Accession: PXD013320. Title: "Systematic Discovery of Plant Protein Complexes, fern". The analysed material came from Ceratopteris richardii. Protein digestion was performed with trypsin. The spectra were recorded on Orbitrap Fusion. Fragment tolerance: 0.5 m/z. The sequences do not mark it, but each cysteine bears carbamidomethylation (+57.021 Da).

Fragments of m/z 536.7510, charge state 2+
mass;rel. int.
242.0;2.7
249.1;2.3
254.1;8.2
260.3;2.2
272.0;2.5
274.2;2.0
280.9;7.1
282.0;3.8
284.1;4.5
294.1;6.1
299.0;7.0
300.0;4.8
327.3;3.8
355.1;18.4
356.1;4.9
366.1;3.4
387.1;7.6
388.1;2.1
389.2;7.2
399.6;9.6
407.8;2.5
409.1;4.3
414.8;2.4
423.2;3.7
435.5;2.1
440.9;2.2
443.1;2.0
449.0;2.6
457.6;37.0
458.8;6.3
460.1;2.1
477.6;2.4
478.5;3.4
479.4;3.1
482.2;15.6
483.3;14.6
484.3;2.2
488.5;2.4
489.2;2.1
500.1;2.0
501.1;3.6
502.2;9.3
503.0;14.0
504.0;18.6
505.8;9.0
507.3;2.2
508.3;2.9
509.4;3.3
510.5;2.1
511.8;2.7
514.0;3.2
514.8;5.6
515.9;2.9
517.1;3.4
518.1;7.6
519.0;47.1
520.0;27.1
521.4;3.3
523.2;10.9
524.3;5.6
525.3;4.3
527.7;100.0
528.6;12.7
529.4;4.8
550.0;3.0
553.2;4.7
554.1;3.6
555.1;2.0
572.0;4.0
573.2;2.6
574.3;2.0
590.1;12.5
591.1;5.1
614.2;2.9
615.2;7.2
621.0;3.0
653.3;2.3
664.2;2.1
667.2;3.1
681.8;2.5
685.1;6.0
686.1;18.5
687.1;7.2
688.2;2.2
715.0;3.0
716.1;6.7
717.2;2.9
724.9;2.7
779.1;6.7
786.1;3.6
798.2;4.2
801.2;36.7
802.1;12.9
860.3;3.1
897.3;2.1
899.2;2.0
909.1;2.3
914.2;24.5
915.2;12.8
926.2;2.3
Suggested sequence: GTLDYNDFK (prob. 99%)
Mods: none
Molecular formula: C48H69N11O17
Calculated mass: 1071.4873 Da
Error: +0.1 ppm
Intensity explained: 40%
Bonds covered: 7 of 8
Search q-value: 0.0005
Neutral mass: 1071.487 Da
Residues the ladder does not order: G1-T2
What each peak is:
- y3, 409.1
- y4, 523.2
- y5, 686.1
- y6, 801.2
- y7, 914.2
- y7++, 457.6
- b3, 272.0
- b4, 387.1
- b5, 550.0
- b6, 664.2
- b7, 779.1
- b8, 926.2
- y7-NH3, 897.3
- b3-H2O, 254.1
- p-H2O++, 527.7
- b4 isotope, 388.1
- y5 isotope, 687.1
- y6 isotope, 802.1
- y7 isotope, 915.2